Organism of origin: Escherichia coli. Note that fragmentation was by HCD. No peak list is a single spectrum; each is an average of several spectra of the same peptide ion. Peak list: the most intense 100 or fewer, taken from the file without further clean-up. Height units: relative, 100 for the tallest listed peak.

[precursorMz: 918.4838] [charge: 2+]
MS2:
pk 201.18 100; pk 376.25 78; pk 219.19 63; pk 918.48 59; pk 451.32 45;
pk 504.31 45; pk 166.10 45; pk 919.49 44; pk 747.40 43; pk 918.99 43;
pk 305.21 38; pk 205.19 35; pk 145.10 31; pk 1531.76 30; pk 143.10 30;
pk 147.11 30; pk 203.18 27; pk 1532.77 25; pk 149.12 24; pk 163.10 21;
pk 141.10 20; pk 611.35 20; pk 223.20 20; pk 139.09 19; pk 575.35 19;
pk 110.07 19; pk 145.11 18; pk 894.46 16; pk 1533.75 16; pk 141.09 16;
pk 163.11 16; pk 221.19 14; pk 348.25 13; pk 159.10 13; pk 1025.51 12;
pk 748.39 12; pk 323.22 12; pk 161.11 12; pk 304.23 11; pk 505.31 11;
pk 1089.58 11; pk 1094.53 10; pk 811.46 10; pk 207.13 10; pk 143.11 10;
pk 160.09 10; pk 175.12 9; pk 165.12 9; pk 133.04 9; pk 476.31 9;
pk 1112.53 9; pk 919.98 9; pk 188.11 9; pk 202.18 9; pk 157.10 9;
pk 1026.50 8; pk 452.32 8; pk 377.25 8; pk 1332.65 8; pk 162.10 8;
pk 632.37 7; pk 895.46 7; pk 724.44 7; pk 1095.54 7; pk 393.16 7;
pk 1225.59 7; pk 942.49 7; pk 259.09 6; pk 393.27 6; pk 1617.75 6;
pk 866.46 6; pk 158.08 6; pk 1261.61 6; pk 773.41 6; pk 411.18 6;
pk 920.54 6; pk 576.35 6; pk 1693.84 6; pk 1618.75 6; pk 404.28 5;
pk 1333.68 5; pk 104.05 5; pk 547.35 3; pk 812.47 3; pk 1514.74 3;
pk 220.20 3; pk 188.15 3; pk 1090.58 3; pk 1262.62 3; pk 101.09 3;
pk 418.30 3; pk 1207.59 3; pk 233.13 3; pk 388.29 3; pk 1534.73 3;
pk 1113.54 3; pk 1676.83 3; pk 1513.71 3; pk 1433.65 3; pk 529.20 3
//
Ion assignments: y1 = 451.32 | y2 = 611.35 | y3 = 724.44 | y4 = 811.46 | y5 = 942.49 | y6 = 1089.58 | y8 = 1261.61 | y9 = 1332.65 | b1 = 376.25 | b2 = 504.31 | b3 = 575.35 | b4 = 632.37 | b5 = 747.40 | b6 = 894.46 | b7 = 1025.51 | b8 = 1112.53 | b9 = 1225.59 | b8-H2O = 1094.53 | b9-H2O = 1207.59 | a1 = 348.25 | a2 = 476.31 | a3 = 547.35 | a6 = 866.46 | p 2+ = 918.48 | Imm-M = 104.05 | Imm-C(cam) = 133.04 | whole tag = 305.21 | b1 iso1 = 377.25 | y1 iso1 = 452.32 | b2 iso1 = 505.31 | b3 iso1 = 576.35 | b5 iso1 = 748.39 | y4 iso1 = 812.47 | b6 iso1 = 895.46 | p 2+ iso1 = 918.99 | p 2+ iso2 = 919.49 | p 2+ iso3 = 919.98 | b7 iso1 = 1026.50 | y6 iso1 = 1090.58 | b8-H2O iso1 = 1095.54 | b8 iso1 = 1113.54 | y8 iso1 = 1262.62
Plausible peptides:
1. (+304.21)-AQAGDFMSLC(+57.02)K(+304.21) (99%)
Mods: an iTRAQ 8-plex tag on the N-terminus, carbamidomethylation on C10 and an iTRAQ 8-plex tag on K11
Molecular formula: C65[13C]14H130N20[15N]2O23S2
Species: Escherichia coli
Order not shown by the fragments: none